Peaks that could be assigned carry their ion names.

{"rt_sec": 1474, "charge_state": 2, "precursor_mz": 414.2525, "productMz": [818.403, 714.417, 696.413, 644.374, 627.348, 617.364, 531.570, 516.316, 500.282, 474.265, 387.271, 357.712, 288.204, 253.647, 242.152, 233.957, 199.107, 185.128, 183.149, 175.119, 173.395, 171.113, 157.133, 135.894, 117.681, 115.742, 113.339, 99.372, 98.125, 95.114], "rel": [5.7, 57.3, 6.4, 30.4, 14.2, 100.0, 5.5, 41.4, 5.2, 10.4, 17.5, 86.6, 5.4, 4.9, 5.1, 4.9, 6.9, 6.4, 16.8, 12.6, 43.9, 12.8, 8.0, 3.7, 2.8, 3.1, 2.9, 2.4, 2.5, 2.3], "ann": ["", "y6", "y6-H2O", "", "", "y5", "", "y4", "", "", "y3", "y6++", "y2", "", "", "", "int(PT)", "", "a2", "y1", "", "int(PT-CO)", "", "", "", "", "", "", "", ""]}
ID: LPTEVLR (0.99)
PTMs: none; Calculated mass: 826.4913 Da; Explained intensity: 69%; Cleavages seen: 6 of 6; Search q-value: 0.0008; Source protein: DUF4232 domain-containing protein (FEAC_03240, A0A0D8FYV9); Protein positions: 122-128; Species: Ferrimicrobium acidiphilum; Order not shown by the fragments: none

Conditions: Species of origin: Ferrimicrobium acidiphilum DSM 19497. The digest was prepared with trypsin. Acquired on Orbitrap Fusion with HCD.